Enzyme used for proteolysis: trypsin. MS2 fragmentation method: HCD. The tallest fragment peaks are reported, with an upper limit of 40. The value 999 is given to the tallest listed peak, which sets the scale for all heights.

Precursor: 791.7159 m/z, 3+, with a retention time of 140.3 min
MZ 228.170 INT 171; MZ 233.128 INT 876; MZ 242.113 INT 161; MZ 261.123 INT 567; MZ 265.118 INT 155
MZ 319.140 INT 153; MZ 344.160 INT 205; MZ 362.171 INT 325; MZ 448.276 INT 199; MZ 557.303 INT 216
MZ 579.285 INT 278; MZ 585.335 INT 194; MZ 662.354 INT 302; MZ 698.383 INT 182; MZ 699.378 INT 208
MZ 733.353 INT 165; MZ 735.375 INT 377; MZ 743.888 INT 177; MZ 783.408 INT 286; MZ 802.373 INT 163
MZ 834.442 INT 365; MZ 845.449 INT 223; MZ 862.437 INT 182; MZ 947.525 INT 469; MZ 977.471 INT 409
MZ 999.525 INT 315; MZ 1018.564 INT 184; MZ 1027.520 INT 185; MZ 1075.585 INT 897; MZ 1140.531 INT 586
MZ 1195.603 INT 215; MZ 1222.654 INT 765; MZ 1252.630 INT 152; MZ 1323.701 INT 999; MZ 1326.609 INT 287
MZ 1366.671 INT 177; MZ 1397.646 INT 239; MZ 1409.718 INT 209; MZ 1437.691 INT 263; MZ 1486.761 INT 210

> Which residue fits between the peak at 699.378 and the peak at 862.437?
Difference 163.059, in line with tyrosine (Y) (residue mass 163.063).

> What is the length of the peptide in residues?
Residue count: 20.

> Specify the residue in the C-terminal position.
Lysine [K].

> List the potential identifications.
- VKGEIGNFMAWYDYNHTTVK 99%

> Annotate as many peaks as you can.
- y9, 1140.531
- y8, 977.471
- y10, 1326.609
- y11, 1397.646
- b8, 845.449
- y6, 699.378
- y4, 448.276
- y5, 585.335
- b7, 698.383
- y7, 862.437
- b2, 228.170
- internal GNF, 319.140